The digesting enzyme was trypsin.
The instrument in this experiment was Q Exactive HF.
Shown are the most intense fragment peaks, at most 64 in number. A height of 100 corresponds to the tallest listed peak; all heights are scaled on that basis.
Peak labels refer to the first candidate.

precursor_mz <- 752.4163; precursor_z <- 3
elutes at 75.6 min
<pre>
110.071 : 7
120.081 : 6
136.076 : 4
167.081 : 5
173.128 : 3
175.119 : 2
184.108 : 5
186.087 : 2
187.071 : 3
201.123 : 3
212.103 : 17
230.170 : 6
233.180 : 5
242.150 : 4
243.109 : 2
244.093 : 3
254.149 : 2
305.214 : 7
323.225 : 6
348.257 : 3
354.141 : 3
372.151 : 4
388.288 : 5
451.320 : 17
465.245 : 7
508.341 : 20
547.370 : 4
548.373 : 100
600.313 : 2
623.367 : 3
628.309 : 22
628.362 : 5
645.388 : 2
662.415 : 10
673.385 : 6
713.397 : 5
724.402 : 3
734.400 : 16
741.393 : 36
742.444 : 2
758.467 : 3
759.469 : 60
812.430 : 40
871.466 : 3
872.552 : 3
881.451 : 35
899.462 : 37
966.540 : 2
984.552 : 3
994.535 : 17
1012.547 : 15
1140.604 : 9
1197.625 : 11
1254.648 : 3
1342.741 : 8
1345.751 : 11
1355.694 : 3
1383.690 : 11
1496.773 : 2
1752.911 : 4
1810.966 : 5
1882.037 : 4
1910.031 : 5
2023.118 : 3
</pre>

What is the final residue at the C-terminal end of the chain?
K (lysine).

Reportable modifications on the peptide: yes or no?
Yes, the following: a TMTpro tag on the N-terminus, carbamidomethylation on C1 and a TMTpro tag on K15.

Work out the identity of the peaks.
ion	m/z
y1	451.320
y2	548.373
y3	662.415
y4	759.469
y5	872.552
b1	465.245
b2	628.309
b3	741.393
b4	812.430
b5	899.462
b6	1012.547
b7	1140.604
b8	1197.625
b9	1254.648
b10	1383.690
b11	1496.773
y3-NH3	645.388
y4-NH3	742.444
b5-H2O	881.451
b6-H2O	994.535
a2	600.313
a3	713.397
a5	871.466
a6	984.552
a10	1355.694
internal-SL-CO	173.128
internal-PN-CO	184.108
internal-QG	186.087
internal-GE	187.071
internal-SL	201.123
internal-PN	212.103
internal-LQ	242.150
internal-QGG	243.109
internal-GGE	244.093
internal-QGGE	372.151
Imm-Y	136.076
tag ion	305.214

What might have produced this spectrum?
[TMTpro]-C[Carbamidomethyl]YLASLQGGELPNPK[TMTpro]
Confidence: 99%

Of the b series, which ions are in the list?
b1, b2, b3, b4, b5, b6, b7, b8, b9, b10 and b11.

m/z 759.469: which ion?
At m/z 759.469 the ion is y4, which denotes the last 4 residues (PNPK), charge 1+.

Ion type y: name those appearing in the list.
y1, y2, y3, y4 and y5.